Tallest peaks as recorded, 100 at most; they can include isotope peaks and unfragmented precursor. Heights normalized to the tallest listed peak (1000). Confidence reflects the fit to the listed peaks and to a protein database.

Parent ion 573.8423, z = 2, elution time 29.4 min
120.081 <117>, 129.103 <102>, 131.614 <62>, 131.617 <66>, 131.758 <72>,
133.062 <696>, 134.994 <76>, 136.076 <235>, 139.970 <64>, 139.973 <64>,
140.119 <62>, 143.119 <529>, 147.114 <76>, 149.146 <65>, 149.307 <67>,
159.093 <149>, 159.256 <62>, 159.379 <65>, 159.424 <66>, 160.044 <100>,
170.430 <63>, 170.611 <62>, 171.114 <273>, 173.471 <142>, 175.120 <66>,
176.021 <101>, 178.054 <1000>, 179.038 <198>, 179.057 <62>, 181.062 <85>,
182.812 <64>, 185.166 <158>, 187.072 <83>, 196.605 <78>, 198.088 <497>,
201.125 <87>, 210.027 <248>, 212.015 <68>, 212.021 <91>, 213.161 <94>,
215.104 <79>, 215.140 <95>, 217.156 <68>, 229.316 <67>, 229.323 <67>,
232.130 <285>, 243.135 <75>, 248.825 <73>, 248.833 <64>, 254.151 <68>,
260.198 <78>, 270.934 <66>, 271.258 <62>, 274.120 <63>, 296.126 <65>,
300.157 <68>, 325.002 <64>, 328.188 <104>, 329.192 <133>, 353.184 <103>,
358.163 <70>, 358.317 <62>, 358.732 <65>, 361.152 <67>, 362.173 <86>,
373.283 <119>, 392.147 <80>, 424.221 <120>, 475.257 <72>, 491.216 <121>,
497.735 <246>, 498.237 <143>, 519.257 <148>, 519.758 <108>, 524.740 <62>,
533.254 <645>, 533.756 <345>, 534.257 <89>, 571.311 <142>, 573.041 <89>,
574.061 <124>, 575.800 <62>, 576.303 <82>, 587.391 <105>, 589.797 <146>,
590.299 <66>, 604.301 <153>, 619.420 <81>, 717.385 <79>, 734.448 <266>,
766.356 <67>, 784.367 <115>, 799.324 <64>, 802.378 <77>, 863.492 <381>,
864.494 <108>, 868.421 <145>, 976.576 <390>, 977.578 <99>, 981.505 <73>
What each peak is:
- immonium F, 120.081
- y1-H2O, 129.103
- a2, 143.119
- y1, 147.114
- b2, 171.114
- y2, 260.198
- y3, 373.283
- y5, 619.420
- y6, 734.448
- y7, 863.492
- y7 M+1, 864.494
- y8, 976.576
- y8 M+1, 977.578
Peptide: AVIEDFVILK (prob. 99%)
Modified residues: none
Formula: C55H91N11O15
Monoisotopic mass: 1145.6696 Da
Mass error: +0.4 ppm
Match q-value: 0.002
Protein match: Glutamate--tRNA ligase (gltX, Q1PYI5)
Peptide ends: one end was not made by the enzyme
Residues whose order the peaks leave open: A1-V2, F6-V7

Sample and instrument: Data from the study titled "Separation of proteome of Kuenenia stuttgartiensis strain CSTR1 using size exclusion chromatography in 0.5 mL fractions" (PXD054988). Organism of origin: Candidatus Kuenenia stuttgartensis. Recorded for this sample: run type: fraction series; strain: CSTR1; material: cell extract; extract: size exclusion fraction F18 (0.5 mL); fraction: F18. The peptides result from digestion with trypsin. MS instrument: Orbitrap Fusion | fragmentation: HCD.